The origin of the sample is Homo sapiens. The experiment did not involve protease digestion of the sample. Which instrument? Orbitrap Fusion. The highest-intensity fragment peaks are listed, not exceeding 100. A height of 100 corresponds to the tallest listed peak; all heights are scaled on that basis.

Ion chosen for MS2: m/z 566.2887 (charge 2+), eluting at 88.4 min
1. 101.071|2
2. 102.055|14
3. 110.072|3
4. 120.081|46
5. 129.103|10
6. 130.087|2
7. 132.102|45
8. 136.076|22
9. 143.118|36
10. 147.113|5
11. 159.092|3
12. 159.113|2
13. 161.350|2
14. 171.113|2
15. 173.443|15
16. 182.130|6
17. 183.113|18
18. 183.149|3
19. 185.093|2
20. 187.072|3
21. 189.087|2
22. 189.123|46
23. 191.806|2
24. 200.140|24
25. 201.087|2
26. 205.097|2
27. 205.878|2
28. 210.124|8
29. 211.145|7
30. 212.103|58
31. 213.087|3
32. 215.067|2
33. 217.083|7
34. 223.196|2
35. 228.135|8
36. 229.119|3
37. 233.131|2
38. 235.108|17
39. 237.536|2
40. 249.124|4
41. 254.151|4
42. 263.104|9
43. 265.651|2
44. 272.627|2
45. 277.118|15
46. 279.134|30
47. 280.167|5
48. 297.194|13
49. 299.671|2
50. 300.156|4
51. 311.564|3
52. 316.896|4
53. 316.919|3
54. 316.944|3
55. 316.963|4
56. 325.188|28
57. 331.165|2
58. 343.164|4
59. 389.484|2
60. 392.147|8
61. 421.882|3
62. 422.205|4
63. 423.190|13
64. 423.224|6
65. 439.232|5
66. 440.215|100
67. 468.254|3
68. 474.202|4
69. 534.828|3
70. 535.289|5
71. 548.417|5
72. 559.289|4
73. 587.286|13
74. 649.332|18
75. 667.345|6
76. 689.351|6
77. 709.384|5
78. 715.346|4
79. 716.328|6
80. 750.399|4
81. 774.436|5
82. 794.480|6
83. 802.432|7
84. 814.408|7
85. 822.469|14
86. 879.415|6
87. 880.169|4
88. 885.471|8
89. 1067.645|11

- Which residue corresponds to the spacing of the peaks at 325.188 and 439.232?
  Gap of 114.044 observed, consistent with residue mass 114.043 for asparagine (N).

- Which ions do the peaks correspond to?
  132.10 (y(1)) | 189.12 (y(2)) | 228.14 (b(2)) | 325.19 (b(3)) | 439.23 (b(4)) | 667.35 (b(6)) | 814.41 (b(7)) | 171.11 (y(2)-H2O) | 300.16 (y(3)-H2O) | 210.12 (b(2)-H2O) | 422.21 (b(4)-NH3) | 535.29 (b(5)-NH3) | 649.33 (b(6)-H2O) | 101.07 (a(1)) | 200.14 (a(2)) | 297.19 (a(3)) | 343.16 (internal NID) | 392.15 (internal DFE) | 440.22 (internal PNID) | 587.29 (internal PNIDF) | 716.33 (internal PNIDFE) | 102.06 (immonium E) | 120.08 (immonium F)

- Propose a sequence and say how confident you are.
  QVPNIDFEGL
Probability: 0.99
Next best: n/a

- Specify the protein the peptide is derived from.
  Dynamin-binding protein (DNMBP, Q6XZF7), residues 818 to 827.

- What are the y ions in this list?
  y1 and y2.

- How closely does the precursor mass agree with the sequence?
  A theoretical m/z of 566.2877 puts the error at +1.8 ppm.

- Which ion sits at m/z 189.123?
  m/z 189.123 represents y(2), namely the last 2 residues (GL), charge 1+.